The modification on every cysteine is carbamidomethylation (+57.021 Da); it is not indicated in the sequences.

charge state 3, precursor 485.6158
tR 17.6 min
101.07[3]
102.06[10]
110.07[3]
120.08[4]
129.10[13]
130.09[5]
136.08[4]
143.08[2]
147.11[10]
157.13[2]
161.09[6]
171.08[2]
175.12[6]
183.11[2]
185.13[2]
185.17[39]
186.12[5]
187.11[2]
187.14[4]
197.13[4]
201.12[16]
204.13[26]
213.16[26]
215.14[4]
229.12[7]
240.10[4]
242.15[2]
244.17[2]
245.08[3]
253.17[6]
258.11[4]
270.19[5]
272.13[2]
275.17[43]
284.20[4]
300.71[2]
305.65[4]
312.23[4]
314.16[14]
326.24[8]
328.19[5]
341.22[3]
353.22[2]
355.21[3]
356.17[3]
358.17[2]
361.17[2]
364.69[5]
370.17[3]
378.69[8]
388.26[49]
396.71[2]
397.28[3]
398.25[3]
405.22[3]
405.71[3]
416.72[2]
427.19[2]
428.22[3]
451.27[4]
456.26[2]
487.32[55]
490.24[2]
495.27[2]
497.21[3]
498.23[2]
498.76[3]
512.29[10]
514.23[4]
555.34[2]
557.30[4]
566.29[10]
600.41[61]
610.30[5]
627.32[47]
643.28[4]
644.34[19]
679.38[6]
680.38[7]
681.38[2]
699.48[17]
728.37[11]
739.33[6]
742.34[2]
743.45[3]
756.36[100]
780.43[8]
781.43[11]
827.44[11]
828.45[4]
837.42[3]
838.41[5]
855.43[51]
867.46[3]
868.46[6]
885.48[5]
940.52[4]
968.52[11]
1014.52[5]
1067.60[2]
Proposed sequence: IRQNDEVIVLAGK [high, 99%]
PTMs: none; Precursor error: +0.2 ppm; Bond coverage: 11 of 12; Protein: Large ribosomal subunit protein uL24 (rplX, Q9KNZ5); Neutral mass: 1453.826 Da
Matched peaks:
756.36,b6+
600.41,y6+
487.32,y5+
855.43,b7+
388.26,y4+
627.32,b5+
275.17,y3+
204.13,y2+
699.48,y7+
201.12,internal-EV-CO
314.16,b5++
129.10,y1-H2O+
968.52,b8+
728.37,a6+
827.44,a7+
147.11,y1+
512.29,b4+
102.06,E immonium
378.69,b6++
326.24,internal-IVL
229.12,internal-EV
253.17,b2-NH3+
739.33,b6-NH3+
270.19,b2+
838.41,b7-NH3+
186.12,y2-H2O+
610.30,b5-NH3+
130.09,y1-NH3+
312.23,internal-VIV
940.52,a8+
305.65,b5-NH3++
284.20,internal-VLA
370.17,b6-NH3++
245.08,internal-DE
101.07,Q immonium
428.22,b7++
398.25,b3+
837.42,b7-H2O+
185.13,internal-LA
242.15,internal-LAG
300.71,y6++
244.17,y5++
1067.60,b9+
157.13,internal-LA-CO
495.27,b4-NH3+
187.11,y2-NH3+
Probable co-eluting peptide: LVDIEQISTTHAK [z=3] - b2+ 213.16, b3+ 328.19, y4+ 456.26, y5+ 557.30, y6+ 644.34, y8+ 885.48, y9+ 1014.52

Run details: Species sampled: Vibrio cholerae O1 biovar El Tor str. N16961. Sample conditions: strain: N16961; material: membrane fraction; fraction: gel band 10. The protein sample was treated with trypsin for digestion. Instrument: Orbitrap Fusion Lumos.